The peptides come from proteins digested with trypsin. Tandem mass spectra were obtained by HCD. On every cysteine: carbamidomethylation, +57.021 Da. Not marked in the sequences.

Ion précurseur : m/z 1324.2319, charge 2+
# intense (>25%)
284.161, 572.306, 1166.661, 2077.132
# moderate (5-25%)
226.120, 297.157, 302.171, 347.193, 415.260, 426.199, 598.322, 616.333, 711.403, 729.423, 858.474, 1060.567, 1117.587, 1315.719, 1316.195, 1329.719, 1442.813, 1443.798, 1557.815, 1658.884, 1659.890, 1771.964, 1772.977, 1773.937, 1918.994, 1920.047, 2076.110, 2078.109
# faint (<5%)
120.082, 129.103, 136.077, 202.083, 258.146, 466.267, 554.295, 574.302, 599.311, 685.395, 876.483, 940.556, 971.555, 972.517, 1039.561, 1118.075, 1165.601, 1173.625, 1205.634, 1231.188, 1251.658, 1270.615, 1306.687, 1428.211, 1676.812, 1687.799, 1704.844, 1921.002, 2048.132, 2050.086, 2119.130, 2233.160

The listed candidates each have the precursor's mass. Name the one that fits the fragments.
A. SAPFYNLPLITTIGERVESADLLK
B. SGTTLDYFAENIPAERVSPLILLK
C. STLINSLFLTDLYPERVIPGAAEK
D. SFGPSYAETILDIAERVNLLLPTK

C; STLINSLFLTDLYPERVIPGAAEK. The number of matched b and y ions is 2 for A, 0 for B, 21 for C and 0 for D.

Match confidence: 0.99
Peak identities:
347.193: y3
572.306: y6
685.395: y7
940.556: y9
1166.661: y11
1329.719: y12
1442.813: y13
1557.815: y14
1658.884: y15
1771.964: y16
1918.994: y17
2119.130: y19
2233.160: y20
1173.625: y21 2+
302.171: b3
415.260: b4
616.333: b6
729.423: b7
876.483: b8
1205.634: b11
2076.110: b18
129.103: y1-H2O
258.146: y2-H2O
554.295: y6-H2O
284.161: b3-H2O
598.322: b6-H2O
599.311: b6-NH3
711.403: b7-H2O
858.474: b8-H2O
971.555: b9-H2O
2048.132: a18
1315.719: prec-NH3 2+
202.083: internal NS
226.120: internal PGA
297.157: internal PGAA
426.199: internal PGAAE
120.082: imm(F)
136.077: imm(Y)
1659.890: y15 isotope
1772.977: y16 isotope